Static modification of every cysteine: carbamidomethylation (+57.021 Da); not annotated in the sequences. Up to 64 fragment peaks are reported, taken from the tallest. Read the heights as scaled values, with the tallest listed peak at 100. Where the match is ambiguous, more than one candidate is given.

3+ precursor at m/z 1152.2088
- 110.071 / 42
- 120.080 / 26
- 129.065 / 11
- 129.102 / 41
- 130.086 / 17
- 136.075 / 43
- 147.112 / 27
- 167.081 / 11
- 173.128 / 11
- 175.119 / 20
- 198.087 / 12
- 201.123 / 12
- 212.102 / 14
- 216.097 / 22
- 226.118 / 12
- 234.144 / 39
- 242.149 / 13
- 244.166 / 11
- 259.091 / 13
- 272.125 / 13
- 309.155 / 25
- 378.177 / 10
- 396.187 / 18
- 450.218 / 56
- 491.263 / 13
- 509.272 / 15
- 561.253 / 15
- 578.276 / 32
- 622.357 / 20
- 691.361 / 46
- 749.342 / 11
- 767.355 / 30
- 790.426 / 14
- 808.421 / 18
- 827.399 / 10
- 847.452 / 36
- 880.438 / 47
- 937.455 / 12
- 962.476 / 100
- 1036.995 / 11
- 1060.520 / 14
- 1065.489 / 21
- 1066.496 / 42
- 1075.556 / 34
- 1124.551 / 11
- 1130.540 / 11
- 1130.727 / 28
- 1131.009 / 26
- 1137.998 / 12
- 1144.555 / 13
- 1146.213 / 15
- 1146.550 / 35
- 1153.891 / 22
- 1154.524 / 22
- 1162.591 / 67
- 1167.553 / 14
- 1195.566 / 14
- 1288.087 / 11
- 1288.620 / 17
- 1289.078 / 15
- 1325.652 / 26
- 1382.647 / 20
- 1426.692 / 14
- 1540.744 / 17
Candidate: EEPPNSLLGETSGAGSSGMLNTYSLN(deam)GVLQSESK
Conf.: near certain, 99%
PTMs: deamidation on N26; Chemical formula: C144H232N38O58S; Precursor mass error: -1.4 ppm; Intensity explained: 73%; Bonds covered: 20 of 33; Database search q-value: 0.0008; Source protein: Chromatin-remodeling ATPase INO80 (INO80, Q9ULG1); Protein positions: 74-107; Species: Homo sapiens; Neutral mass: 3453.605 Da; Order taken from the database: P3-L7, S12-A14, G15-L20, S31-E32
Fragment matches: internal GA (129.07), y1-H2O (129.10), y1-NH3 (130.09), immonium Y (136.08), y1 (147.11), internal SL-CO (173.13), internal NT-H2O (198.09), internal SL (201.12), internal PN (212.10), internal NT (216.10), y2 (234.14), internal LQ (242.15), b2 (259.09), internal N(deam)GV (272.13), internal PPN (309.16), internal PPNS (396.19), y4 (450.22), internal PPNSL (509.27), y5-NH3 (561.25), y5 (578.28), internal PPNSLL (622.36), y6 (691.36), b7-H2O (749.34), b7 (767.36), y7 (790.43), y8 (847.45), b8 (880.44), b9 (937.46), y9 (962.48), y20++ (1037.00), b10 (1066.50), y10 (1075.56), prec-H2O+++ (1146.21), prec-H2O+++ M+1 (1146.55), y11 (1162.59), b11 (1167.55), y26++ (1288.09), y12 (1325.65), b14 (1382.65), y13 (1426.69), y14 (1540.74)

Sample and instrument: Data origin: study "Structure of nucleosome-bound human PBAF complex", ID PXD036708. Taxonomy: Homo sapiens. Enzymatic digestion was performed using trypsin. The instrument was Q Exactive, and the fragmentation method was HCD.